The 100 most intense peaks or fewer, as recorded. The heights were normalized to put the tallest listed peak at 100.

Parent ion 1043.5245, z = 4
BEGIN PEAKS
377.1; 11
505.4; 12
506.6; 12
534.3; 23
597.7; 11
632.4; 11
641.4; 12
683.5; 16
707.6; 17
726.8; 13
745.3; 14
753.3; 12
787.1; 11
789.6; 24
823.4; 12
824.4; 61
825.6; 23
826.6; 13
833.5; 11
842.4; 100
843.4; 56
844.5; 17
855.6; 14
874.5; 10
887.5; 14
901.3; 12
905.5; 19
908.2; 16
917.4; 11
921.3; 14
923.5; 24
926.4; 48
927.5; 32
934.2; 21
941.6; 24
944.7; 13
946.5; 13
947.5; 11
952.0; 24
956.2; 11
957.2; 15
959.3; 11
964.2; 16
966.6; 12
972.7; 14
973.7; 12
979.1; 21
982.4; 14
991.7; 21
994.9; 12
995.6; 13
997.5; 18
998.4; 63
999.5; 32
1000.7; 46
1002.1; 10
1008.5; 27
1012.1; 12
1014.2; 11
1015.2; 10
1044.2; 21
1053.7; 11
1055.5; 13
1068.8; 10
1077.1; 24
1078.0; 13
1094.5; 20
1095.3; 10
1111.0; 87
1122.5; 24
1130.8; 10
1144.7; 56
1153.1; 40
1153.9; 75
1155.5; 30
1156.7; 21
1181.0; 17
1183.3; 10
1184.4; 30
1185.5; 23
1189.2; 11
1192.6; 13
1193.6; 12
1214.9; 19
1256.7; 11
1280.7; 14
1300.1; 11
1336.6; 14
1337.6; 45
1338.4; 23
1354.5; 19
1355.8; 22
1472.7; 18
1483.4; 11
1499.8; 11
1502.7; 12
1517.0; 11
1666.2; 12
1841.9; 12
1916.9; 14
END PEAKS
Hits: no peptide assigned

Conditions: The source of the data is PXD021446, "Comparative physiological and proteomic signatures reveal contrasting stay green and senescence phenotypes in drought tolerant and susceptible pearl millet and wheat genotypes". Species listed for the study: Triticum aestivum and [Pennisetum] glaucum subsp. monodii. Comparative physiological and proteomic study of drought stress responses in drought-tolerant and susceptible genotypes of pearl millet (843-22B, ICTP8203) and wheat (White Fife, TRI 5630). Roots, leaves and seeds were collected from well-watered control and drought-stressed plants with four biological replicates per condition to define stay-green and senescence proteome signatures. The sample: extract: total protein, SDS-PAGE pre-fractionated, in-gel tryptic digest. Proteins were proteolysed with trypsin. Setup: LTQ Orbitrap Elite, CID. Expect fragment mass errors of up to 0.5 m/z.